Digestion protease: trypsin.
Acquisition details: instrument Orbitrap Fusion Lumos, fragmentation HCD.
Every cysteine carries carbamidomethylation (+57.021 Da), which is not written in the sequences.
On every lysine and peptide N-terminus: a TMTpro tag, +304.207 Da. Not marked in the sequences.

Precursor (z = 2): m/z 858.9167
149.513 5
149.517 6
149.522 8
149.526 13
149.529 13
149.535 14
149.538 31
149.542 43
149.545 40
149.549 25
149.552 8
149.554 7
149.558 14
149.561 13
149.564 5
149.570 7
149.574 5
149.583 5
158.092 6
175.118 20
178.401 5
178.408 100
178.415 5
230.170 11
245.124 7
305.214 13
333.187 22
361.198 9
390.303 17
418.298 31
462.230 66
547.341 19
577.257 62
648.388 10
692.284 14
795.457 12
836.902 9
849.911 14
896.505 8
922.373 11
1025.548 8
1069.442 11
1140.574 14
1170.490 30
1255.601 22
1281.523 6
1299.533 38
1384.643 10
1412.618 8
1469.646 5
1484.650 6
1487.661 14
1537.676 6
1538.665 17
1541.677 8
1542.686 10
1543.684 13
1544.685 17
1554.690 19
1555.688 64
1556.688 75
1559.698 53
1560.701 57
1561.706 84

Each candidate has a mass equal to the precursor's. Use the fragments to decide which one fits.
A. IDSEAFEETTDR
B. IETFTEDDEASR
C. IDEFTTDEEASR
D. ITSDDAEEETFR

B
b and y ions that find a matching peak: 4 for A, 18 for B, 8 for C and 4 for D.

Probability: 0.99
Ion assignments: y1-NH3 at 158.092; y1 at 175.118; y2-NH3 at 245.124; whole tag at 305.214; y3 at 333.187; a1 at 390.303; b1 at 418.298; y4 at 462.230; b2 at 547.341; y5 at 577.257; b3 at 648.388; y6 at 692.284; b4 at 795.457; precursor-H2O++ at 849.911; b5 at 896.505; y8 at 922.373; b6 at 1025.548; y9 at 1069.442; b7 at 1140.574; y10 at 1170.490; b8 at 1255.601; y11-H2O at 1281.523; y11 at 1299.533; b9 at 1384.643